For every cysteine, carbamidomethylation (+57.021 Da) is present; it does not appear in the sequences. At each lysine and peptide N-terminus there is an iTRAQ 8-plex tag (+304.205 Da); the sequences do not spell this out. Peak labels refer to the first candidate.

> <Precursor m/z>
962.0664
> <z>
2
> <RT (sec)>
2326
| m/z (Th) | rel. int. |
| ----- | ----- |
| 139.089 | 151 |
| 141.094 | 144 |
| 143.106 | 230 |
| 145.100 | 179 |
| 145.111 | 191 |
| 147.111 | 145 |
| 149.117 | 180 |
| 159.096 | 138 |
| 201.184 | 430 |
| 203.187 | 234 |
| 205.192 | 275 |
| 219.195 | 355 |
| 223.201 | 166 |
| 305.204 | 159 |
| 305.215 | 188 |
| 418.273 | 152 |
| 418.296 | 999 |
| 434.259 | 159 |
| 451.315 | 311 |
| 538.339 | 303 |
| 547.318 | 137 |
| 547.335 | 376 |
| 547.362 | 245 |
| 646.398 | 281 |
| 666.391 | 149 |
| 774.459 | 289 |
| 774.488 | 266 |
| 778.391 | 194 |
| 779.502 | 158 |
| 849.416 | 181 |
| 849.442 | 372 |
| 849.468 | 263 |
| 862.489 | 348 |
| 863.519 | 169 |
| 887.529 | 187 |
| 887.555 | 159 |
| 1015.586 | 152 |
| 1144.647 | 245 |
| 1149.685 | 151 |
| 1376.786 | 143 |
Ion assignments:
451.32 → y1
538.34 → y2
779.50 → y4
1149.69 → y7
1376.79 → y9
418.30 → b1
547.34 → b2
646.40 → b3
774.46 → b4
887.56 → b5
1015.59 → b6
1144.65 → b7
ID: LEVQLQELQSK, almost certain, 99%
Mods: only the fixed ones; Formula: C71[13C]14H147N21[15N]2O26; Error: -6.0 ppm; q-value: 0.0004; Source protein: Myosin heavy chain 11 (MYH11, A0ABI7XLU1); Protein positions: 1264-1274; Order not shown by the fragments: L8-Q9

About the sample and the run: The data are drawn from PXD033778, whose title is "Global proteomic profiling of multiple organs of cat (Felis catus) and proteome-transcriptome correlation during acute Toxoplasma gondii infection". In terms of species, the sample is from Felis catus. The sample: time: 7 days post-infection. For digestion, trypsin was used. Measured on TripleTOF 5600.